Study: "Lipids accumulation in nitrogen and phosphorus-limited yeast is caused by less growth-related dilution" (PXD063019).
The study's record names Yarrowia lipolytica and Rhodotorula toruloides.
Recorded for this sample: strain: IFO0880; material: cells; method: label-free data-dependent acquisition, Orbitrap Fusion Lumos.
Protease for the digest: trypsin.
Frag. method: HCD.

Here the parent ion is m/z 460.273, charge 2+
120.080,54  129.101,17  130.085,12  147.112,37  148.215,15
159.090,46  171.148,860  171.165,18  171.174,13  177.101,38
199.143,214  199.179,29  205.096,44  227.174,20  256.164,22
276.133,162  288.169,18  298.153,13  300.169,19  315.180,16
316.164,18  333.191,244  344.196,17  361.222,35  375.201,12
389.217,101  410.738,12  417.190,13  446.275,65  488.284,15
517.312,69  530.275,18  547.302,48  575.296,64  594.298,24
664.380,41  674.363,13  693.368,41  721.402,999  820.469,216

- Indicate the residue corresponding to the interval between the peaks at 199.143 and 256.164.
  Gap 57.021: glycine (G), residue mass 57.021.

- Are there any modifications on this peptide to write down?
  None to report.

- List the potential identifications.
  {"VVGFALWK": "99%"}

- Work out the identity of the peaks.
  - 147.112: y1
- 333.191: y2
- 446.275: y3
- 517.312: y4
- 664.380: y5
- 721.402: y6
- 820.469: y7
- 410.738: y7++
- 199.143: b2
- 256.164: b3
- 129.101: y1-H2O
- 130.085: y1-NH3
- 315.180: y2-H2O
- 316.164: y2-NH3
- 171.148: a2
- 177.101: internal GF-CO
- 205.096: internal GF
- 276.133: internal GFA
- 300.169: internal LW
- 375.201: internal VGFA
- 389.217: internal GFAL
- 120.080: immonium F
- 159.090: immonium W

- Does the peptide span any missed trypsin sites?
  None present.

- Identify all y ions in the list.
  y1, y2, y3, y4, y5, y6 and y7.

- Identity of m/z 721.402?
  The signal at m/z 721.402 corresponds to y6, namely the last 6 residues (GFALWK), charge 1+.